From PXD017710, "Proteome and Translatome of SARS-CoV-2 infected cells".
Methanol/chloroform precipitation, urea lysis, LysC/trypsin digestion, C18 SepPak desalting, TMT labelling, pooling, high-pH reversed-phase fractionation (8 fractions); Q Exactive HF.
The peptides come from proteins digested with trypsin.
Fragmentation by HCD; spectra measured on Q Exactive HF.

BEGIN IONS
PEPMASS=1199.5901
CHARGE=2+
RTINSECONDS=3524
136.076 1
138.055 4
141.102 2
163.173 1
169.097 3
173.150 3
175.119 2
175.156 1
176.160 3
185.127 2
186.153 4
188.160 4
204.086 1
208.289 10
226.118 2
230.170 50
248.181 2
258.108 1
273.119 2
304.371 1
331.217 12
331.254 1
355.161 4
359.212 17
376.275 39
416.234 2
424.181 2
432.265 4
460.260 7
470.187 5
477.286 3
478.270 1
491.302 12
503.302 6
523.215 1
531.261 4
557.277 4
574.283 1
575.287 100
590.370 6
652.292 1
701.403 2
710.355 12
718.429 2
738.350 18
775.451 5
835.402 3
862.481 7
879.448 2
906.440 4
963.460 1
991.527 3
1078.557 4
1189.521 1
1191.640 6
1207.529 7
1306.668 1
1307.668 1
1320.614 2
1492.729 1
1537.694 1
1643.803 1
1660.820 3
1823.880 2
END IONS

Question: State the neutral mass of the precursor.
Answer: Multiplying (m/z − 1.00728) by 2 gives a neutral mass of 2397.166 Da.

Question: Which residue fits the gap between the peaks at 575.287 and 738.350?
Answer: The two peaks differ by 163.063; this matches tyrosine (Y), residue mass 163.063.

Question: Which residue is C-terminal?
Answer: K, that is, lysine.

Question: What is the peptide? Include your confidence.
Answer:
#1 (+229.16)-ETDYPAGEDLSESGQVDK(+229.16), near certain

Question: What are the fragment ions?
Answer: [(136.076, "immonium Y"), (141.102, "int(PA-28)"), (169.097, "int(PA)"), (226.118, "int(PAG)"), (230.170, "whole tag"), (258.108, "int(AGE)"), (273.119, "int(SGQ)"), (331.217, "a(1)"), (355.161, "int(PAGE)"), (359.212, "b(1)"), (376.275, "y(1)"), (432.265, "a(2)"), (460.260, "b(2)"), (470.187, "int(PAGED)"), (491.302, "y(2)"), (557.277, "b(3)-18"), (575.287, "b(3)"), (590.370, "y(3)"), (701.403, "y(4)-17"), (710.355, "a(4)"), (718.429, "y(4)"), (738.350, "b(4)"), (775.451, "y(5)"), (835.402, "b(5)"), (862.481, "y(6)"), (906.440, "b(6)"), (963.460, "b(7)"), (991.527, "y(7)"), (1078.557, "y(8)"), (1189.521, "b(9)-18"), (1191.640, "y(9)"), (1207.529, "b(9)"), (1306.668, "y(10)"), (1307.668, "y(10) iso1"), (1320.614, "b(10)"), (1492.729, "y(12)"), (1643.803, "y(14)-17"), (1660.820, "y(14)"), (1823.880, "y(15)")]

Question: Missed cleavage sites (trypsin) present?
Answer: Missed sites: 0.

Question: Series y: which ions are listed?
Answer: y1, y2, y3, y4, y5, y6, y7, y8, y9, y10, y12, y14 and y15.

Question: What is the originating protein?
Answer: C-Jun-amino-terminal kinase-interacting protein 4 (SPAG9, O60271), residues 803 to 820.